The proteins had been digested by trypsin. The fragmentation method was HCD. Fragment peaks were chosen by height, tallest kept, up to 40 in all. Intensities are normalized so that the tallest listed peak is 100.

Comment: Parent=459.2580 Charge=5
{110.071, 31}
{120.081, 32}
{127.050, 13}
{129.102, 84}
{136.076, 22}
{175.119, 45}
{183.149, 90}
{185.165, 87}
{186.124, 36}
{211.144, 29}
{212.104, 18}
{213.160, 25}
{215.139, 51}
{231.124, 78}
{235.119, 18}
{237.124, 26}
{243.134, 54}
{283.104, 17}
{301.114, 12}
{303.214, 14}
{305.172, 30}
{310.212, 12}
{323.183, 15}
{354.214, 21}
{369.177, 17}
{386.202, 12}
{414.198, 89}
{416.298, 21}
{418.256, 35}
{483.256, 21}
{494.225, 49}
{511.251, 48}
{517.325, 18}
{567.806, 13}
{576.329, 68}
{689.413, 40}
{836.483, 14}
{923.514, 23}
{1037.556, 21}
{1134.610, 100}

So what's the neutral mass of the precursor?
That works out to 2291.254 Da: (m/z − 1.00728) × 5.

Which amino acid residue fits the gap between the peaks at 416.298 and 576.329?
The spacing of 160.031 matches cysteine (C) with carbamidomethylation, whose residue mass is 160.031.

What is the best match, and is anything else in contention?
#1 LEGNPIVLGKHPNSFIC(+57.02)LKR	secure, 99%

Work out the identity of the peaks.
110.071 imm H; 120.081 imm F; 175.119 y1; 183.149 PI-28 internal; 185.165 IV-28 internal; 186.124 GK internal; 211.144 PI internal; 212.104 NP internal; 213.160 IV internal; 215.139 a2; 235.119 HP internal; 243.134 b2; 283.104 EGN-18 internal; 301.114 EGN internal; 303.214 y2; 310.212 PIV internal; 323.183 GKH internal; 386.202 a4; 414.198 b4; 416.298 y3; 483.256 a5; 494.225 b5-17; 511.251 b5; 567.806 y9^2; 576.329 y4; 689.413 y5; 836.483 b8; 923.514 y7; 1037.556 y8; 1134.610 y9

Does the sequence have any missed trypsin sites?
The enzyme failed to cut after K10 and K19, giving a count of 2.

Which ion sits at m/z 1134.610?
m/z 1134.610 is assigned as y9, that is, the last 9 residues (PNSFICLKR), charge 1+.